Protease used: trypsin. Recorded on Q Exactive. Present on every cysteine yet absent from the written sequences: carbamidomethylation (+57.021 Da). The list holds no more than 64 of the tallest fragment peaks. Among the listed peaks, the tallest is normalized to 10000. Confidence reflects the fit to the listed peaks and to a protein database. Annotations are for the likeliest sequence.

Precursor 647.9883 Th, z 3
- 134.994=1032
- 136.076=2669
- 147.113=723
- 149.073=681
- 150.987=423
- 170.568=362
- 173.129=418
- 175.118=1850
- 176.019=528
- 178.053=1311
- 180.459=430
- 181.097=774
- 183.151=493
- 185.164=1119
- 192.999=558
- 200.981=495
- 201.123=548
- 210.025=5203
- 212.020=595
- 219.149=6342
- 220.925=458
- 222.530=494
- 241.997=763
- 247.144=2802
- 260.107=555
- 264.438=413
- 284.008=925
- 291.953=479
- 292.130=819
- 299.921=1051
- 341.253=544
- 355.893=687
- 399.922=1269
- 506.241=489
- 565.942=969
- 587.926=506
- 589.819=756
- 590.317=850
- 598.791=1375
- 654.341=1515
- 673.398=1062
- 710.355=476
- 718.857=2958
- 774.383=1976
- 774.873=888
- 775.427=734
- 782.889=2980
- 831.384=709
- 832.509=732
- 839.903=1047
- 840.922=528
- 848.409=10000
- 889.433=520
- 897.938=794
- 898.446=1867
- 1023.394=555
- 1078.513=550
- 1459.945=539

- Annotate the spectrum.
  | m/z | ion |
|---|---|
| 848.409 | y14^2+ |
| 219.149 | a2 |
| 782.889 | y13^2+ |
| 718.857 | y12^2+ |
| 247.144 | b2 |
| 774.383 | y13-17^2+ |
| 175.118 | y1 |
| 654.341 | y11^2+ |
| 673.398 | y6 |
| 839.903 | y14-17^2+ |
| 565.942 | y14^3+ |
| 590.317 | y10^2+ M+1 |
| 897.938 | y15^2+ |
| 589.819 | y10^2+ |
| 260.107 | MQ internal |
| 889.433 | y15-17^2+ |
| 506.241 | b4 |
| 710.355 | y12-17^2+ |

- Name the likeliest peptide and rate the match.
  * FVMQEEFSRDGKALER, probability 99%